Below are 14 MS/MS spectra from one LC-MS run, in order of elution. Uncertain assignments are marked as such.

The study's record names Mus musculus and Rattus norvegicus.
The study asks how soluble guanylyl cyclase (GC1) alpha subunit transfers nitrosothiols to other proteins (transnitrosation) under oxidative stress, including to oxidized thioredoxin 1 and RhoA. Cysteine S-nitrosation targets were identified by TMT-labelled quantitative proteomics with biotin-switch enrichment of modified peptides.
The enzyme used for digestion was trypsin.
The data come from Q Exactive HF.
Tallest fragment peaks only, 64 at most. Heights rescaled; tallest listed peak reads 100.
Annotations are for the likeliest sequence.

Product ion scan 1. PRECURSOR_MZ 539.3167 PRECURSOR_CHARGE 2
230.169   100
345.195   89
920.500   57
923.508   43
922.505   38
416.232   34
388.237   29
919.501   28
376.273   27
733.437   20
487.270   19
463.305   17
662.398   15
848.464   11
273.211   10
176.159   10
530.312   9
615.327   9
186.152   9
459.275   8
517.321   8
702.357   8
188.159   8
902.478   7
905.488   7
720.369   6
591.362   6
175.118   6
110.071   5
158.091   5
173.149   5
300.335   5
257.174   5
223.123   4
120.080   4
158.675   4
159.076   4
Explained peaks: 230.169: intact tag; 273.211: a1; 376.273: y1; 388.237: a2; 416.232: b2; 459.275: a3; 463.305: y2; 487.270: b3; 530.312: parent-H2O++; 591.362: y4; 615.327: b5; 662.398: y5; 702.357: b6
Putative peptide: (tmt)-ADAGASK(tmt) (0.55); else (tmt)-DAAGASK(tmt) (0.35)

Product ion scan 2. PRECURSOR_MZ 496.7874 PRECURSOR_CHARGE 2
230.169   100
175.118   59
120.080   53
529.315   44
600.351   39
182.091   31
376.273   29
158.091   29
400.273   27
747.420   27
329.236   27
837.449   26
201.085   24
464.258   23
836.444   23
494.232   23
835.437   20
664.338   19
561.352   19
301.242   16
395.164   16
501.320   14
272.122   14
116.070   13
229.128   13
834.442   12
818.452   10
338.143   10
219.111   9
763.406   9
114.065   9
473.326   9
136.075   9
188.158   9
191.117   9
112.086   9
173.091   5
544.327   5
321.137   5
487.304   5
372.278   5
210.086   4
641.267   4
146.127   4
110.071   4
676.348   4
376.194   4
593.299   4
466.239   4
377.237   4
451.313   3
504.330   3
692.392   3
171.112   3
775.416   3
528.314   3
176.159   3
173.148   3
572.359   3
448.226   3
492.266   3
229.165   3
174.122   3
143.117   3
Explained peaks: 112.086: imm R-NH3; 120.080: imm F; 158.091: y1-NH3; 173.091: internal-AE-CO; 175.118: y1; 191.117: internal-AF-CO; 201.085: internal-AE; 219.111: internal-AF; 229.128: y2-NH3; 230.169: intact tag; 272.122: internal-AEA; 301.242: a1; 329.236: b1; 372.278: a2; 376.194: y3-NH3; 400.273: b2; 464.258: y4; 501.320: a3; 529.315: b3; 572.359: a4; 593.299: y5; 600.351: b4; 664.338: y6; 747.420: b5; 818.452: b6
Putative peptide: (tmt)-VAEAFAR (0.99)
Modifications: a TMT 6/10/11-plex tag on the N-terminus
Calculated monoisotopic mass: 991.5654 Da
Mass error: -5.2 ppm
Bonds covered: 6 of 6
Order taken from the database: none

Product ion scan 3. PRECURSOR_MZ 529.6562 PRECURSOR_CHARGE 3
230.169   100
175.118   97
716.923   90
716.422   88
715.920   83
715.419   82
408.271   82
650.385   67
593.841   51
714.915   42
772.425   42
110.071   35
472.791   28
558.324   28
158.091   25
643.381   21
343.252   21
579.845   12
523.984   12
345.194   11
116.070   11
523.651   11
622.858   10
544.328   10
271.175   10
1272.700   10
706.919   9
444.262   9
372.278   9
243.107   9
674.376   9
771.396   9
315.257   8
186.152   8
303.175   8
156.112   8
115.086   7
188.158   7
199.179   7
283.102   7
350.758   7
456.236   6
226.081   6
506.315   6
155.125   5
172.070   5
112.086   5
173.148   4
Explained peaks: 112.086: imm R-NH3; 158.091: y1-NH3; 172.070: internal-NG; 175.118: y1; 230.169: intact tag; 243.107: internal-NGA; 271.175: y2-NH3; 315.257: a1; 343.252: b1; 350.758: b2++; 408.271: b3++; 472.791: b4++; 523.651: parent-H2O+++; 523.984: parent-NH3+++; 558.324: b6++; 593.841: b7++; 622.858: y9++; 643.381: y6; 650.385: b8++; 706.919: b9++; 772.425: y7
Putative peptide: (tmt)-LK(tmt)DENGALIR (0.99)
Modifications: a TMT 6/10/11-plex tag on the N-terminus and a TMT 6/10/11-plex tag on K2
Calculated monoisotopic mass: 1585.9557 Da
Mass error: -5.6 ppm
Bonds covered: 8 of 9
Order taken from the database: N5-G6

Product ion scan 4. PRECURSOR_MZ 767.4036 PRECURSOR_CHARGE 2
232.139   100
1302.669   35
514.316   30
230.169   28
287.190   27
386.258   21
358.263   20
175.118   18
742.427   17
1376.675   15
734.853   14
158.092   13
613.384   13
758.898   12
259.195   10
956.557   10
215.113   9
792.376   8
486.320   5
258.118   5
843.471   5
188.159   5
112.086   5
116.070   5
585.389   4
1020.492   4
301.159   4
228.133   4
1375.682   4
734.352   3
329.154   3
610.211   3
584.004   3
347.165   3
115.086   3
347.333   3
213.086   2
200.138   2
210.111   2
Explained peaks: 112.086: imm R-NH3; 158.092: y1-NH3; 175.118: y1; 200.138: internal-VQ-CO; 215.113: y2-NH3; 228.133: internal-VQ; 230.169: intact tag; 232.139: y2; 259.195: a1; 287.190: b1; 329.154: y3-H2O; 347.165: y3; 358.263: a2; 386.258: b2; 486.320: a3; 514.316: b3; 585.389: a4; 613.384: b4; 742.427: b5; 792.376: y8; 843.471: b6; 956.557: b7; 1020.492: y10; 1302.669: b11
Putative peptide: (tmt)-GVQVETISSGDGR (0.99)
Modifications: a TMT 6/10/11-plex tag on the N-terminus
Calculated monoisotopic mass: 1532.7997 Da
Mass error: -4.6 ppm
Bonds covered: 10 of 12
Taxon: Rattus norvegicus
Order taken from the database: S8-G10

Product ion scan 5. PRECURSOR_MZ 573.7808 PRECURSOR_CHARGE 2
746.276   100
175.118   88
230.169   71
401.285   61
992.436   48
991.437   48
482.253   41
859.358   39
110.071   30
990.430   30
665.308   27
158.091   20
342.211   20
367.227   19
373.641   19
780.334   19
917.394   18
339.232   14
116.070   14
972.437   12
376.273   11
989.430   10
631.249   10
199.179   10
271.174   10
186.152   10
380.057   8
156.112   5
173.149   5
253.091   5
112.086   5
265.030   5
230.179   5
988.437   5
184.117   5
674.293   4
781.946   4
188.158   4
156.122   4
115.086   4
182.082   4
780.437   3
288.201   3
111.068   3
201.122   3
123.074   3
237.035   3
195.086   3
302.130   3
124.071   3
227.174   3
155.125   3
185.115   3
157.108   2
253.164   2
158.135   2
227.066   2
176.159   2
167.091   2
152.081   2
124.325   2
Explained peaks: 110.071: imm H; 112.086: imm R-NH3; 157.108: y1-H2O; 158.091: y1-NH3; 175.118: y1; 199.179: internal-LL-CO; 227.174: internal-LL; 230.169: intact tag; 237.035: internal-DC(mmts)-CO; 265.030: internal-DC(mmts); 271.174: y2-NH3; 288.201: y2; 339.232: a1; 367.227: b1; 373.641: b4++; 380.057: internal-DC(mmts)D; 401.285: y3; 482.253: b2; 631.249: b3; 665.308: y5; 746.276: b4; 780.334: y6; 859.358: b5; 972.437: b6
Putative peptide: (tmt)-HDC(mmts)DLLR (0.99)
Modifications: a TMT 6/10/11-plex tag on the N-terminus and methylthio (MMTS) blocking on C3
Calculated monoisotopic mass: 1145.5524 Da
Mass error: -4.7 ppm
Bonds covered: 6 of 6
Order taken from the database: none

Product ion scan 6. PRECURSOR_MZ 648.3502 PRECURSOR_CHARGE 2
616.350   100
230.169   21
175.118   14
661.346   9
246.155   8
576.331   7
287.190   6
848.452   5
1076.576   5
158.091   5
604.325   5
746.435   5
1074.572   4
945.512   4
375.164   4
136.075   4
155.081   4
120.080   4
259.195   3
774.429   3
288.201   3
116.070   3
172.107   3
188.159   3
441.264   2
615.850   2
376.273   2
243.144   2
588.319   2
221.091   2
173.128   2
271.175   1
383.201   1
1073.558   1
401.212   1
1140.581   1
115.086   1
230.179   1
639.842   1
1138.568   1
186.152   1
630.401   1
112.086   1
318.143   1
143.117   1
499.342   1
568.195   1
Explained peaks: 112.086: imm R-NH3; 136.075: imm Y; 158.091: y1-NH3; 175.118: y1; 230.169: intact tag; 259.195: a1; 271.175: y2-NH3; 287.190: b1; 288.201: y2; 318.143: internal-PGY; 375.164: internal-PGYG; 441.264: b3; 576.331: a4; 604.325: b4; 616.350: parent-CH4SO++; 661.346: b5; 746.435: a6; 774.429: b6; 848.452: y8-CH4SO; 945.512: y9-CH4SO
Putative peptide: (tmt)-GPGYGIM(ox)SIR (0.99)
Modifications: a TMT 6/10/11-plex tag on the N-terminus and oxidation on M7
Calculated monoisotopic mass: 1294.6906 Da
Mass error: -3.7 ppm
Bonds covered: 7 of 9
Order taken from the database: P2-G3, M7-S8

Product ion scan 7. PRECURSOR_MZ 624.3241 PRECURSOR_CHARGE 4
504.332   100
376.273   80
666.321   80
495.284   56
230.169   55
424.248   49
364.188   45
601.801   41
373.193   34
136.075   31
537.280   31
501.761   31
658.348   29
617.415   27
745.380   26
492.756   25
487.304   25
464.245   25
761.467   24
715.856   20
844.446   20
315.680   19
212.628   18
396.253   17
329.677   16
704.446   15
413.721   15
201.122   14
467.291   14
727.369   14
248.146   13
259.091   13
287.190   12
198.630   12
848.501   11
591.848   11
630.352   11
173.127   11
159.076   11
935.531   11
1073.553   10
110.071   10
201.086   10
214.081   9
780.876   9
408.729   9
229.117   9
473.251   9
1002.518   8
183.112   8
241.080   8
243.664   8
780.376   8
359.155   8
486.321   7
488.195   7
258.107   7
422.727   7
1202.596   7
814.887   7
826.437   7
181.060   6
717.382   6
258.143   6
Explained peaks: 110.071: imm H; 136.075: imm Y; 159.076: internal-TG; 173.127: internal-VT-CO; 183.112: internal-VT-H2O; 201.086: internal-AE; 201.122: internal-VT; 212.628: b2++; 229.117: internal-EV; 230.169: intact tag; 241.080: internal-EE-H2O; 248.146: b3++; 258.107: internal-GAE; 258.143: internal-VTG; 259.091: internal-EE; 287.190: b1; 329.677: b4++; 359.155: internal-TGAE; 364.188: b5-H2O++; 373.193: b5++; 376.273: y1; 396.253: a2; 413.721: b6-H2O++; 422.727: b6++; 424.248: b2; 464.245: b7-H2O++; 467.291: a3; 473.251: b7++; 486.321: y2-H2O; 487.304: y2-NH3; 492.756: b8-H2O++; 495.284: b3; 501.761: b8++; 504.332: y2; 537.280: b9++; 601.801: b10++; 617.415: y3; 630.352: a4; 658.348: b4; 666.321: b11++; 704.446: y4; 715.856: b12++; 717.382: a5; 727.369: b5-H2O; 745.380: b5; 761.467: y5; 780.376: b13++; 780.876: b13++ iso1; 814.887: b14-H2O++; 826.437: b6-H2O; 844.446: b6; 848.501: y6; 935.531: y7; 1002.518: b8; 1073.553: b9; 1202.596: b10
Putative peptide: (tmt)-GHAYSVTGAEEVESSGSLQK(tmt) (0.99)
Modifications: a TMT 6/10/11-plex tag on the N-terminus and a TMT 6/10/11-plex tag on K20
Calculated monoisotopic mass: 2493.2753 Da
Mass error: -3.2 ppm
Bonds covered: 19 of 19
Order taken from the database: none

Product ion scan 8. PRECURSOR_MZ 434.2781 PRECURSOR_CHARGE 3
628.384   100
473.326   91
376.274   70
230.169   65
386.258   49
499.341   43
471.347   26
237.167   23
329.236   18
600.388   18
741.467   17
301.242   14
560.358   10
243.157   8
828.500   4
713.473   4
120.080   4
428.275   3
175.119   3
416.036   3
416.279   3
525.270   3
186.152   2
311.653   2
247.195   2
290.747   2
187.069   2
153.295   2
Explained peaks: 230.169: intact tag; 237.167: y2++; 301.242: a1; 329.236: b1; 376.274: y1; 386.258: b2; 428.275: parent-H2O+++; 471.347: a3; 473.326: y2; 499.341: b3; 560.358: y3; 600.388: a4; 628.384: b4; 713.473: a5; 741.467: b5; 828.500: b6
Putative peptide: (tmt)-VGLELSPK(tmt) (0.99)
Modifications: a TMT 6/10/11-plex tag on the N-terminus and a TMT 6/10/11-plex tag on K8
Calculated monoisotopic mass: 1299.8168 Da
Mass error: -3.3 ppm
Bonds covered: 7 of 7
Order taken from the database: none

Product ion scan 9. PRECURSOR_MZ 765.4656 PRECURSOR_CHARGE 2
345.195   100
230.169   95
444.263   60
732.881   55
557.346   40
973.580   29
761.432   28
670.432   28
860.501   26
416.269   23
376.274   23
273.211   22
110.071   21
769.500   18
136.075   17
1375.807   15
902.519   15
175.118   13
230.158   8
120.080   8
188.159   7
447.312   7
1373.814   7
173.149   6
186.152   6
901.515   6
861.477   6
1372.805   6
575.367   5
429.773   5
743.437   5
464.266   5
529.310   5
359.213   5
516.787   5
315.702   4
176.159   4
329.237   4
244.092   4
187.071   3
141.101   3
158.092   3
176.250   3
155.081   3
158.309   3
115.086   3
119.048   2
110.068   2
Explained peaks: 187.071: internal-GE; 230.169: intact tag; 345.195: b1; 376.274: y1; 416.269: a2; 444.263: b2; 447.312: y2; 557.346: b3; 575.367: y3; 670.432: b4; 761.432: y5; 769.500: b5; 860.501: y6; 973.580: y7
Putative peptide: (tmt)-DVILVGEQAK(tmt) (0.99)
Modifications: a TMT 6/10/11-plex tag on the N-terminus and a TMT 6/10/11-plex tag on K10
Calculated monoisotopic mass: 1528.9230 Da
Mass error: -4.2 ppm
Bonds covered: 8 of 9
Order taken from the database: G6-E7

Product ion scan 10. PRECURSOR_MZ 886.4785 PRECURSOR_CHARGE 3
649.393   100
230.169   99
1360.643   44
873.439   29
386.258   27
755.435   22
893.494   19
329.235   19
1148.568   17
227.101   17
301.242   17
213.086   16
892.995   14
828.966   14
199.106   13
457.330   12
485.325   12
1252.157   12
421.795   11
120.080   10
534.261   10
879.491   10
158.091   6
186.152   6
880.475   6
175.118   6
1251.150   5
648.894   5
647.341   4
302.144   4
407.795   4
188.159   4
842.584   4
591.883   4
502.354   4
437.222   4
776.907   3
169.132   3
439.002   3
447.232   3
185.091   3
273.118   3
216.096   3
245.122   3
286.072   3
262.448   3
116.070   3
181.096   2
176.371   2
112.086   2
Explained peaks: 112.086: imm R-NH3; 120.080: imm F; 158.091: y1-NH3; 175.118: y1; 185.091: internal-DP-CO; 199.106: internal-PE-CO; 213.086: internal-DP; 216.096: internal-SGA; 227.101: internal-PE; 230.169: intact tag; 245.122: y2-NH3; 273.118: internal-SGAG; 301.242: a1; 302.144: y3-NH3; 329.235: b1; 386.258: b2; 421.795: b4++; 437.222: y9++; 447.232: y5; 457.330: a3; 485.325: b3; 534.261: y6; 591.883: b8++; 647.341: y7; 649.393: b9++; 755.435: b11++; 828.966: b12++; 842.584: b4; 873.439: y9; 880.475: parent-H2O+++; 892.995: b13++; 893.494: b13++ iso1; 1148.568: y11; 1360.643: y13
Putative peptide: (tmt)-VGVK(tmt)PVGSDPDFQPELSGAGSR (0.99)
Modifications: a TMT 6/10/11-plex tag on the N-terminus and a TMT 6/10/11-plex tag on K4
Calculated monoisotopic mass: 2656.4226 Da
Mass error: -3.4 ppm
Bonds covered: 13 of 21
Order taken from the database: P5-S8, P10-D11, P14-E15, G18-S21

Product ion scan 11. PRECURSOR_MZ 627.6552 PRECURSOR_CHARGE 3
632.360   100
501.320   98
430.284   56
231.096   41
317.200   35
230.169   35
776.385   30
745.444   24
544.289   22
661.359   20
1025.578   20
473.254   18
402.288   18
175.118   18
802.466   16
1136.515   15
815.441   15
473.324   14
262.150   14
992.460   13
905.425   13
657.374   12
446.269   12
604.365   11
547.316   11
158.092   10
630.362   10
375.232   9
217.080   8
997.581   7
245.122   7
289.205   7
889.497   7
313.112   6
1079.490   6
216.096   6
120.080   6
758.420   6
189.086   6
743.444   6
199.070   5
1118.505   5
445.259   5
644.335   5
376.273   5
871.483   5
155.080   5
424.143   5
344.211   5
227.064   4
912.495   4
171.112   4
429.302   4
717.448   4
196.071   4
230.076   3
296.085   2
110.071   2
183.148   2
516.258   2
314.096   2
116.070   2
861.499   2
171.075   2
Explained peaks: 158.092: y1-NH3; 171.112: internal-LG; 175.118: y1; 189.086: internal-SE-CO; 199.070: internal-SE-H2O; 216.096: internal-NT; 217.080: internal-SE; 230.076: internal-DN; 230.169: intact tag; 245.122: y2-NH3; 262.150: y2; 289.205: a1; 317.200: b1; 375.232: y3; 402.288: a2; 430.284: b2; 446.269: y4; 473.324: a3; 501.320: b3; 547.316: y5; 604.365: a4; 632.360: b4; 644.335: y6-NH3; 661.359: y6; 717.448: a5; 745.444: b5; 776.385: y7; 802.466: b6; 861.499: a7; 871.483: b7-H2O; 889.497: b7; 905.425: y8; 992.460: y9; 1079.490: y10; 1118.505: y11-H2O; 1136.515: y11
Putative peptide: (tmt)-SLAMLGSSEDNTALSR (0.99)
Modifications: a TMT 6/10/11-plex tag on the N-terminus
Calculated monoisotopic mass: 1879.9512 Da
Mass error: -4.0 ppm
Bonds covered: 15 of 15
Order taken from the database: none

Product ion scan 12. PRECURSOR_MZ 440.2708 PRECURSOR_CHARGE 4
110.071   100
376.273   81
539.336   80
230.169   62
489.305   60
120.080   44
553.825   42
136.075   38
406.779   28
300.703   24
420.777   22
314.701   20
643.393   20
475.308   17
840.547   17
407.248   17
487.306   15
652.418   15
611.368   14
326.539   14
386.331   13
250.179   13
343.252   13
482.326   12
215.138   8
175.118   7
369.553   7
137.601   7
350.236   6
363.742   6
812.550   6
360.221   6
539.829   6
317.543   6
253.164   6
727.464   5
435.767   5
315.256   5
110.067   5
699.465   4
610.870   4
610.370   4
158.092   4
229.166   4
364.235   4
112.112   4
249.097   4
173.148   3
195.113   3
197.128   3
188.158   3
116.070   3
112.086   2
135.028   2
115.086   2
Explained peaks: 110.071: imm H; 112.086: imm R-NH3; 136.075: imm Y; 230.169: intact tag; 250.179: b2++; 314.701: b3++; 315.256: a1; 326.539: b6+++; 343.252: b1; 364.235: b4++; 369.553: b7+++; 376.273: y1; 407.248: b8+++; 420.777: b5++; 435.767: parent-H2O++++; 482.326: b2-NH3; 489.305: b6++; 539.336: y2; 553.825: b7++; 610.370: b8++; 610.870: b8++ iso1; 611.368: b3-NH3; 652.418: y3; 699.465: a4; 727.464: b4; 812.550: a5; 840.547: b5
Putative peptide: (tmt)-LREVLHELYK(tmt) (0.99)
Modifications: a TMT 6/10/11-plex tag on the N-terminus and a TMT 6/10/11-plex tag on K10
Calculated monoisotopic mass: 1757.0605 Da
Mass error: -3.7 ppm
Bonds covered: 9 of 9
Order taken from the database: none

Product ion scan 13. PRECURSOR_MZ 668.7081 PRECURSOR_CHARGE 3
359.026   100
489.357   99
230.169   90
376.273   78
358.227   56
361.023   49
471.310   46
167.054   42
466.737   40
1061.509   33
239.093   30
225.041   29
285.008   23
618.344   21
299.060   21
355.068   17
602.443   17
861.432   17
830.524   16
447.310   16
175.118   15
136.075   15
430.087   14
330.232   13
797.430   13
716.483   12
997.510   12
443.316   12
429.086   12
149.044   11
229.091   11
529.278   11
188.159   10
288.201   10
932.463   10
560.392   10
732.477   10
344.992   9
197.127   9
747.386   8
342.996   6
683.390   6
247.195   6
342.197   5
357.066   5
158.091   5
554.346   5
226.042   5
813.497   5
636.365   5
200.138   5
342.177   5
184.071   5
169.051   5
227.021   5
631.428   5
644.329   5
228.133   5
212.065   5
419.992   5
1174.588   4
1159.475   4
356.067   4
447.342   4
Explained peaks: 230.169: intact tag; 330.232: a1; 342.177: internal-INN; 358.227: b1; 376.273: y1; 443.316: a2; 471.310: b2; 489.357: y2; 554.346: b3-CH4SO; 602.443: y3; 618.344: b3; 683.390: b4-CH4SO; 716.483: y4; 747.386: b4; 797.430: b5-CH4SO; 813.497: y5-NH3; 830.524: y5; 861.432: b5; 932.463: b6; 997.510: b7-CH4SO; 1061.509: b7; 1174.588: b8
Putative peptide: (tmt)-QIM(ox)ENAEINNIIK(tmt) (0.99)
Modifications: a TMT 6/10/11-plex tag on the N-terminus, oxidation on M3 and a TMT 6/10/11-plex tag on K13
Calculated monoisotopic mass: 2003.1127 Da
Mass error: -5.1 ppm
Bonds covered: 12 of 12
Order taken from the database: none

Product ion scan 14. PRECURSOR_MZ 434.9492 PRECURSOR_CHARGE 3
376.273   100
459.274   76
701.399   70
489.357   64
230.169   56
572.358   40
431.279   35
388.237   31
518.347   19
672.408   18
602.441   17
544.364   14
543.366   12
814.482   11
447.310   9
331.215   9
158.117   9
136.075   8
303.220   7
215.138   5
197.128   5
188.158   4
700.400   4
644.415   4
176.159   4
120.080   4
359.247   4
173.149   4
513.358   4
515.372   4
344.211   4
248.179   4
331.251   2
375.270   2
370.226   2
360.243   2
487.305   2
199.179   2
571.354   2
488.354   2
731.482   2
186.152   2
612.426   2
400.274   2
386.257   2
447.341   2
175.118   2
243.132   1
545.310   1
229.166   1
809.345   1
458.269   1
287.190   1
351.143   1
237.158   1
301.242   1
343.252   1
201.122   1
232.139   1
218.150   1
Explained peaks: 215.138: internal-LE-CO; 230.169: intact tag; 243.132: internal-LE; 303.220: a1; 331.215: b1; 359.247: y1-NH3; 360.243: a2; 370.226: b2-H2O; 376.273: y1; 388.237: b2; 431.279: a3; 459.274: b3; 489.357: y2; 544.364: a4; 572.358: b4; 602.441: y3; 701.399: b5; 731.482: y4; 814.482: b6
Putative peptide: (tmt)-TGALELLK(tmt) (0.99)
Modifications: a TMT 6/10/11-plex tag on the N-terminus and a TMT 6/10/11-plex tag on K8
Calculated monoisotopic mass: 1301.8324 Da
Mass error: -5.1 ppm
Bonds covered: 7 of 7
Taxon: Rattus norvegicus
Order taken from the database: none